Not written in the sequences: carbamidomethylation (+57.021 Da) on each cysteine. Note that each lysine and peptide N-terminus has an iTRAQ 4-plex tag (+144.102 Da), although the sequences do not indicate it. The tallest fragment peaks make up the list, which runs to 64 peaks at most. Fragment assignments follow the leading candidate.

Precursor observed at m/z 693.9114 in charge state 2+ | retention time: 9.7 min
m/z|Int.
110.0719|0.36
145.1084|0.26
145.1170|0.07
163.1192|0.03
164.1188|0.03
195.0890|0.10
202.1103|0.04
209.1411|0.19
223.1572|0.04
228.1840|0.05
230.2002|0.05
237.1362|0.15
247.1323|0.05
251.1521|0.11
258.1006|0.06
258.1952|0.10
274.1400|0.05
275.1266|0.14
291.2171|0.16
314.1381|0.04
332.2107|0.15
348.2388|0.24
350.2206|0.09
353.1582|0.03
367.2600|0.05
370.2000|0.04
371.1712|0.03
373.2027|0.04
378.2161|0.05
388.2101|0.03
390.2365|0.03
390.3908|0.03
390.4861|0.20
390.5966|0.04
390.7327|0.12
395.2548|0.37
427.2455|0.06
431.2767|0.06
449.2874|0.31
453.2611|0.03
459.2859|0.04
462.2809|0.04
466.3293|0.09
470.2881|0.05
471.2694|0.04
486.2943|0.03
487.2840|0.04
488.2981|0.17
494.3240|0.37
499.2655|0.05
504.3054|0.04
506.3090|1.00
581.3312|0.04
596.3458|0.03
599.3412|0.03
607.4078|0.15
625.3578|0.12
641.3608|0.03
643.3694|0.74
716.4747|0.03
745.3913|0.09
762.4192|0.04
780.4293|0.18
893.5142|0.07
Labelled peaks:
m/z 291.2171: y1
m/z 348.2388: y2
m/z 449.2874: y3
m/z 506.3090: y4
m/z 643.3694: y5
m/z 780.4293: y6
m/z 893.5142: y7
m/z 258.1952: b1
m/z 395.2548: b2
m/z 494.3240: b3
m/z 607.4078: b4
m/z 431.2767: y3-H2O
m/z 488.2981: y4-H2O
m/z 625.3578: y5-H2O
m/z 762.4192: y6-H2O
m/z 230.2002: a1
m/z 367.2600: a2
m/z 466.3293: a3
m/z 195.0890: internal HG
m/z 209.1411: internal HV-CO
m/z 223.1572: internal LH-CO
m/z 237.1362: internal HV
m/z 247.1323: internal HH-CO
m/z 251.1521: internal LH
m/z 275.1266: internal HH
m/z 350.2206: internal HVL
m/z 353.1582: internal HGTG
m/z 388.2101: internal LHH
m/z 487.2840: internal HVLH
m/z 110.0719: imm. H
Top candidate: IHVLHHGTGK (99%)
Formula: C57[13C]6H103N19[15N]2O14
Error: -3.8 ppm
Backbone bonds with an ion: 9 of 9
Protein: Ubiquitin carboxyl-terminal hydrolase 39 (USP39, Q53GS9)
Residues: 516-525
Protein's organism: Homo sapiens
Precursor neutral mass: 1385.808 Da
Stretches of unproven order: none

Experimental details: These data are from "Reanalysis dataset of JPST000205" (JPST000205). The analysed material came from Homo sapiens. Experimental condition: strain: HCT116; material: cells; health: colorectal cancer; itraq mix: metastatic clone (116, 117) vs non-metastatic parent clone (114, 115). Digestion protease: trypsin. The measurements were made on LTQ Orbitrap Velos.